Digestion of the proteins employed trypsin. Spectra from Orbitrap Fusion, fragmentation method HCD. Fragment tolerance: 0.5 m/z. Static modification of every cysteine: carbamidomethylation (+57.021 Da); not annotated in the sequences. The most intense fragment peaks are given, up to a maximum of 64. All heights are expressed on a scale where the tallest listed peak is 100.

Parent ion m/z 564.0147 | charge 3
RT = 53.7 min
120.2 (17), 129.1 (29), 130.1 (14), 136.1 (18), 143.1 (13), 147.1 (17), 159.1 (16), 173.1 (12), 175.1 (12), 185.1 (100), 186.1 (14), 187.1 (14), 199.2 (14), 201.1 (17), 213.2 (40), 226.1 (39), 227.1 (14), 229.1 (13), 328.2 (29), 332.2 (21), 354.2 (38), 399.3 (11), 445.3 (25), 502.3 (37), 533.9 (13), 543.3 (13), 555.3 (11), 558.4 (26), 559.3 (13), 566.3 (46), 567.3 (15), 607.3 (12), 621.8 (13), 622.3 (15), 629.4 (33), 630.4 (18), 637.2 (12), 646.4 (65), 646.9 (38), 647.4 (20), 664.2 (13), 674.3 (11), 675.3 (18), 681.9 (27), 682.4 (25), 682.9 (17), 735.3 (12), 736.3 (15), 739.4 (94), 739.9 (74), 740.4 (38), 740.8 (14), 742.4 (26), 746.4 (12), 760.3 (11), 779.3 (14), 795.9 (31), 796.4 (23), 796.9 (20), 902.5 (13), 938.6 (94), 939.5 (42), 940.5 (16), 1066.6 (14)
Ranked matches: no reliable match
Precursor neutral mass: 1689.022 Da